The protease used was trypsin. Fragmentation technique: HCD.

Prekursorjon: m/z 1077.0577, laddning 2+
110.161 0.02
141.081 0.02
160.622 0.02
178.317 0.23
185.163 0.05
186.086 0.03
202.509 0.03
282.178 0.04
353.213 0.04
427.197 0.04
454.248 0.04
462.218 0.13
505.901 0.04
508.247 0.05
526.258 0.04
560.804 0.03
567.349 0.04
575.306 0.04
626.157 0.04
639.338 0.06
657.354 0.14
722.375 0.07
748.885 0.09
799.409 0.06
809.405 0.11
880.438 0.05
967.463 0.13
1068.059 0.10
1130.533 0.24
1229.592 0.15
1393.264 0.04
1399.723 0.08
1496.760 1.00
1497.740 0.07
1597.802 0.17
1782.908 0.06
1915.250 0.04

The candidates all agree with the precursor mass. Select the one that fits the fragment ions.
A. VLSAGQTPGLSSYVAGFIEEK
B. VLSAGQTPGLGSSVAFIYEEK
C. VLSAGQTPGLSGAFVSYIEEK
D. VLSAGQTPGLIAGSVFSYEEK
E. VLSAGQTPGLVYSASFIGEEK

E (VLSAGQTPGLVYSASFIGEEK). b and y ions matched in the spectrum: 9 for A, 8 for B, 8 for C, 8 for D and 15 for E.

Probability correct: 99%
Matched peaks:
a(2)	185.16
internal GQ	186.09
b(3)-18	282.18
b(4)-18	353.21
y(4)	462.22
y(5)	575.31
b(7)-18	639.34
b(7)	657.35
y(6)	722.38
y(14)^2	748.89
y(15)^2	799.41
y(7)	809.41
y(8)	880.44
y(9)	967.46
prec-18^2	1068.06
y(10)	1130.53
y(11)	1229.59
y(13)	1399.72
y(14)	1496.76
y(15)	1597.80
y(17)	1782.91